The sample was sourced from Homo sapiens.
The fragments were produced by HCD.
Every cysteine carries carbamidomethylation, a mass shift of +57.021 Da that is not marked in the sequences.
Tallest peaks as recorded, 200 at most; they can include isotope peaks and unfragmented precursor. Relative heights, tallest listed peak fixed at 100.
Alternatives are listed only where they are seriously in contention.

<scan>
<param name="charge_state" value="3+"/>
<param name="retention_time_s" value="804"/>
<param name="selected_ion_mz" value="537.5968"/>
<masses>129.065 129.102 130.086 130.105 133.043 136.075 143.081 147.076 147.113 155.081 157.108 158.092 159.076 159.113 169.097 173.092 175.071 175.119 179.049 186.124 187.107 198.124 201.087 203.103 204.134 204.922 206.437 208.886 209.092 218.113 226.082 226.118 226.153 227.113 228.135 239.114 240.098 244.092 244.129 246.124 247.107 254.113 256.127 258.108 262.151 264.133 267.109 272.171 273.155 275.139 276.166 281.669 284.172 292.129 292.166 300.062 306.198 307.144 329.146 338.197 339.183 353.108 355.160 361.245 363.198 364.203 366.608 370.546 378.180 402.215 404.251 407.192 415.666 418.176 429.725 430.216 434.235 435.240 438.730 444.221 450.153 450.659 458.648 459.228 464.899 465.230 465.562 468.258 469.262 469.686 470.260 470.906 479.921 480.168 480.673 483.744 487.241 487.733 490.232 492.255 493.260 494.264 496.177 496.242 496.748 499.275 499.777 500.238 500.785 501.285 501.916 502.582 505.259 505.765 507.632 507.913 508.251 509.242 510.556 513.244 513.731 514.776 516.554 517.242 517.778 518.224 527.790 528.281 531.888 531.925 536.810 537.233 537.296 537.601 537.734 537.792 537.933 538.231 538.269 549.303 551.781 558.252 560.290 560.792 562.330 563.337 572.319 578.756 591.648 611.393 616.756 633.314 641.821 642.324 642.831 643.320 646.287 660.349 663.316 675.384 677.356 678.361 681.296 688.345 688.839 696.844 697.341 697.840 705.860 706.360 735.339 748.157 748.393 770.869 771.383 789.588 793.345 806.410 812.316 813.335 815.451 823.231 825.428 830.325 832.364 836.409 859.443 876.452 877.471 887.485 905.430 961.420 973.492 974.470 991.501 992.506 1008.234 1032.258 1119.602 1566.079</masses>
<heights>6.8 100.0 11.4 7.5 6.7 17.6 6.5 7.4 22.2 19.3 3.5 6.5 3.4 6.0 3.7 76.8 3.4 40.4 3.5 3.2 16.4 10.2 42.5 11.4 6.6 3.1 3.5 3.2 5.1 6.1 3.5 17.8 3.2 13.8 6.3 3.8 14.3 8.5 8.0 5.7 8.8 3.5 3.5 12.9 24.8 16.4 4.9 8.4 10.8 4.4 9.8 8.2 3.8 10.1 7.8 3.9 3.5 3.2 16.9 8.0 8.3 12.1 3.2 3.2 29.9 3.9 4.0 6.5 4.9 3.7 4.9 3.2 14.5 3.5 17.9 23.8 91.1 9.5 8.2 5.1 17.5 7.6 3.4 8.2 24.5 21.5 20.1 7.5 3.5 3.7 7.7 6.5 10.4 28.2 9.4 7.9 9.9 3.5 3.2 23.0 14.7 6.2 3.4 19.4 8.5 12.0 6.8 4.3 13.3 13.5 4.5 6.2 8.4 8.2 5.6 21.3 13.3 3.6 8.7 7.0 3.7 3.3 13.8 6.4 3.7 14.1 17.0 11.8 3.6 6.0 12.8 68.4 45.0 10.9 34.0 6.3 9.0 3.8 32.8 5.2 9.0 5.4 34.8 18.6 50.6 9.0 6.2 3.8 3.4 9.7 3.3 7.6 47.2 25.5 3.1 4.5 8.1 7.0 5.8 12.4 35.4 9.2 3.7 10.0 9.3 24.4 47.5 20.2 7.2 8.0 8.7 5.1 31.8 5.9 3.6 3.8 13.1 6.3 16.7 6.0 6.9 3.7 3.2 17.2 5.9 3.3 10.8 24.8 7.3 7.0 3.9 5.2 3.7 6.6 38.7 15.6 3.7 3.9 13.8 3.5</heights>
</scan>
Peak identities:
ion	m/z
y1 +R	175.12
y2 +T	276.17
y3 +S	363.20
y4 +A	434.24
y5 +K	562.33
y5 2+	281.67
y6 +D	677.36
y6 2+	339.18
y7 +A	748.39
y8 +Q	876.45
y8 2+	438.73
y9 2+ +D	496.24
y10 2+ +K	560.29
y11 2+ +Y	641.82
y12 3+ +Q	470.91
b2 +AE	201.09
b3 +Q	329.15
y1-H2O	157.11
y1-NH3	158.09
y5-NH3 2+	273.16
y8-H2O 2+	429.73
y8-NH3 2+	430.22
y9-H2O 2+	487.24
y9-NH3 2+	487.73
y10-NH3 2+	551.78
y11-NH3 2+	633.31
y12-H2O 2+	696.84
y12-NH3 2+	697.34
a2	173.09
p-NH3 3+	531.93
AS internal	159.08
EQ-H2O internal	240.10
DQ internal	244.09
KD internal	244.13
EQ internal	258.11
QY-CO internal	264.13
QY internal	292.13
YK internal	292.17
YKD internal	407.19
Y immonium	136.08
y3 M+1	364.20
y4 M+1	435.24
y9 2+ M+1	496.75
y10 2+ M+1	560.79
y5 M+1	563.34
y11 2+ M+1	642.32
y11 2+ M+2	642.83
y6 M+1	678.36
y12-NH3 2+ M+1	697.84
Peptide: AEQYKDQADKASTR
Conf.: 99%
Other possibilities: nothing close
Modifications: none | Calculated monoisotopic mass: 1609.7696 Da | Mass error: -0.6 ppm | Backbone bonds with an ion: 12 of 13 | Taxon: Homo sapiens | Residues whose order the peaks leave open: A1-E2